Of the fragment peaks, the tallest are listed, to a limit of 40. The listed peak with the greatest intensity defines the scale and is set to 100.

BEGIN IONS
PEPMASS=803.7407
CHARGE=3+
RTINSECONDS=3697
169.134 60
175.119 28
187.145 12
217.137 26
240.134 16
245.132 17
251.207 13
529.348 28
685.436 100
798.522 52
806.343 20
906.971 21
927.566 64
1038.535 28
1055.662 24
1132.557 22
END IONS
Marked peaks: 175.119: y1 +R, 529.348: y5, 685.436: y7 +GV, 798.522: y8 +L, 927.566: y9 +E, 1055.662: y10 +K, 245.132: b2 +LM, 806.343: b13(2+), 217.137: a2
Proposed sequence: LMESHGFEEYMKELGVGLALR (confidence 90%)
Modifications: none; Chemical formula: C107H169N27O32S2; Mass error: +5.6 ppm; Matched intensity: 68%; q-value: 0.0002; Species: Mus musculus; Observed mass: 2408.200 Da; Order not fixed by the main ion series: L1-M2, E3-M11, G15-V16, G17-L20

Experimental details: Species: Mus musculus. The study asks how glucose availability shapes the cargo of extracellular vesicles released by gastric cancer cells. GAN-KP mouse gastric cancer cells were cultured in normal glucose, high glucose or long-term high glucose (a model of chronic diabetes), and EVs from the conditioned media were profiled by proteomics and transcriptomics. The sample: strain: GAN-KP gastric cancer cells; material: extracellular vesicles from conditioned medium. Proteolysis: trypsin. Data acquired on Q Exactive.